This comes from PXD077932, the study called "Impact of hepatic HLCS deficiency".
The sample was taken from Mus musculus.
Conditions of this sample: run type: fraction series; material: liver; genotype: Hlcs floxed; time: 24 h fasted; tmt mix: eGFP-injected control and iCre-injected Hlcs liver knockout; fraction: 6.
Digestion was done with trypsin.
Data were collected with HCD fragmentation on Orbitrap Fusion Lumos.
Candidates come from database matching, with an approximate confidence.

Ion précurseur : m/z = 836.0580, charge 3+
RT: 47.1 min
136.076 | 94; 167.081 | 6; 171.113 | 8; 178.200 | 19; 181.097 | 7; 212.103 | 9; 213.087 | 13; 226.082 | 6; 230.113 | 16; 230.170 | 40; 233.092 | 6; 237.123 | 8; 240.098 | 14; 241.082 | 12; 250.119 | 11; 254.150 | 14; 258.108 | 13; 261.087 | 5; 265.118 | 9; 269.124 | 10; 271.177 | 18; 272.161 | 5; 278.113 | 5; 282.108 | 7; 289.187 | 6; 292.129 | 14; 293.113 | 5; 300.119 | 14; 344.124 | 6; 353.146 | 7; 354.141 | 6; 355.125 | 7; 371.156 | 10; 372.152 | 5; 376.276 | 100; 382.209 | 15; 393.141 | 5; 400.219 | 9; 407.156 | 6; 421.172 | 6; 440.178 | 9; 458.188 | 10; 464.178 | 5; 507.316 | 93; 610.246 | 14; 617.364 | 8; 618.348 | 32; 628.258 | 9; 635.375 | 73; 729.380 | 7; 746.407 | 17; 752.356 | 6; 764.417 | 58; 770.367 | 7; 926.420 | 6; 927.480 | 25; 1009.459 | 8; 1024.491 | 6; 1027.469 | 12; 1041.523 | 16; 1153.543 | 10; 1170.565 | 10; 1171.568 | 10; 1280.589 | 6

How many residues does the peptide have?
Peptide length = 20 residues.

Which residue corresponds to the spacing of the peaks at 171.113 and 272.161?
The residue matching the gap of 101.048 is threonine (T), residue mass 101.048.

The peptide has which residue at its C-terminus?
It is lysine (K).

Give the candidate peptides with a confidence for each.
LGTQPDSASSTYQENYEQMK[TMT6plex]
Assignment confidence: 99%

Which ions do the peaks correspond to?
376.276 → y1 +K[TMT6plex]
507.316 → y2 +M
635.375 → y3 +Q
764.417 → y4 +E
927.480 → y5 +Y
1041.523 → y6 +N
1170.565 → y7 +E
171.113 → b2 +LG
272.161 → b3 +T
400.219 → b4 +Q
770.367 → b8
617.364 → y3-H2O
618.348 → y3-NH3
746.407 → y4-H2O
1024.491 → y6-NH3
1153.543 → y7-NH3
254.150 → b3-H2O
382.209 → b4-H2O
752.356 → b8-H2O
926.420 → b10-H2O
1027.469 → b11-H2O
212.103 → int. TQ-H2O
213.087 → int. PD
230.113 → int. TQ
237.123 → int. TY-CO
240.098 → int. QE-H2O
250.119 → int. NY-CO
258.108 → int. QE
265.118 → int. TY
278.113 → int. NY
282.108 → int. PDS-H2O
292.129 → int. YQ
293.113 → int. YE
300.119 → int. PDS
354.141 → int. QEN-H2O
371.156 → int. PDSA
372.152 → int. QEN
407.156 → int. ENY
421.172 → int. YQE
458.188 → int. PDSAS
136.076 → Y immonium
230.170 → intact tag
1171.568 → y7 isotope